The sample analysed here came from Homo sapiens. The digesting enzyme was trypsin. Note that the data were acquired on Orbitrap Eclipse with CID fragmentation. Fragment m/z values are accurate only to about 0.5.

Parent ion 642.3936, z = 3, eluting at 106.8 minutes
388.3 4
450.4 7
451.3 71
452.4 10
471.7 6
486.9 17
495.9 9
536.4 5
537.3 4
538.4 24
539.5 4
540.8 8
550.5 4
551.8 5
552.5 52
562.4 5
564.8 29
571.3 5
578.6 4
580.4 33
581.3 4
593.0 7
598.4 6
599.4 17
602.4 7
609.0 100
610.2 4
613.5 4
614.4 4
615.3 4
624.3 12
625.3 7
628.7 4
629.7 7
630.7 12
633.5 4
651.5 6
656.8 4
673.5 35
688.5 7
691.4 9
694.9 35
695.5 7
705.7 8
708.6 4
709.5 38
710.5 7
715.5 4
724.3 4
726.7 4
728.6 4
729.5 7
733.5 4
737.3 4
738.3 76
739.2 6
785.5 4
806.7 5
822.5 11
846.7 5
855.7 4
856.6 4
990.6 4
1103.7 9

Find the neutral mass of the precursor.
That works out to 1924.159 Da: (m/z − 1.00728) × 3.

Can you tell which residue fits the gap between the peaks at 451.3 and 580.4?
The residue mass of glutamate (E) is 129.0, which matches the gap of 129.1.

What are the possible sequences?
[TMTpro]-LALMLSGLIEEK[TMTpro] (99%)

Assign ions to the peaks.
mz,ion
451.3,y1
452.4,y1 iso1
486.9,b7-H2O^2+
495.9,b7^2+
552.5,b8^2+
562.4,y2-H2O
580.4,y2
581.3,y2 iso1
602.4,b3
609.0,b9^2+
673.5,b10^2+
691.4,y3-H2O
709.5,y3
710.5,y3 iso1
715.5,b4-H2O
733.5,b4
738.3,b11^2+
822.5,y4
846.7,b5
990.6,b7
1103.7,b8

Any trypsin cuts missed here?
No, none.